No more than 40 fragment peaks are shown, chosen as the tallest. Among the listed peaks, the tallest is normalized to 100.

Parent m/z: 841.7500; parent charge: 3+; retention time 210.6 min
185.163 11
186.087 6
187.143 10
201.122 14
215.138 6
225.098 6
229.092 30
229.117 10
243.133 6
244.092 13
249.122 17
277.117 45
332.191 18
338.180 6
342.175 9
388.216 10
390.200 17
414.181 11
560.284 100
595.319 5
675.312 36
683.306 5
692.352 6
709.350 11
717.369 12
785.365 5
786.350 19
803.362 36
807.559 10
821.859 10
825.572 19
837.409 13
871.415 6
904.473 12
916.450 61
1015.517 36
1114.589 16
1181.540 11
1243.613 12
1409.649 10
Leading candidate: FEIFTAGAGTGEVEVVIQDPMGQK (prob. 0.99)
Modifications: none; Elemental formula: C112H175N27O37S; Theoretical neutral mass: 2522.2363 Da; Mass error: -3.2 ppm; Intensity explained: 71%; Bonds covered: 12 of 23; Organism: Homo sapiens
Interpreted peaks:
| m/z | ion |
|---|---|
| 186.087 | internal GQ |
| 201.122 | internal EV-CO |
| 215.138 | internal EI-CO |
| 229.117 | internal EV |
| 243.133 | internal EI |
| 244.092 | internal QD |
| 249.122 | a2 |
| 277.117 | b2 |
| 332.191 | y3 |
| 390.200 | b3 |
| 414.181 | internal PMGQ |
| 560.284 | y5 |
| 675.312 | y6 |
| 709.350 | b6 |
| 803.362 | y7 |
| 837.409 | b8 |
| 916.450 | y8 |
| 1015.517 | y9 |
| 1114.589 | y10 |
| 1181.540 | b12 |
| 1409.649 | b14 |

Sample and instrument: The sample material stems from Homo sapiens. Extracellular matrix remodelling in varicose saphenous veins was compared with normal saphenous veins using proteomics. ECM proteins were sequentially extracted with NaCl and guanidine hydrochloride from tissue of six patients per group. The sample: material: saphenous vein tissue; clinical group: varicose vein; extract: 4 M guanidine hydrochloride extract. MS/MS fragmentation: HCD.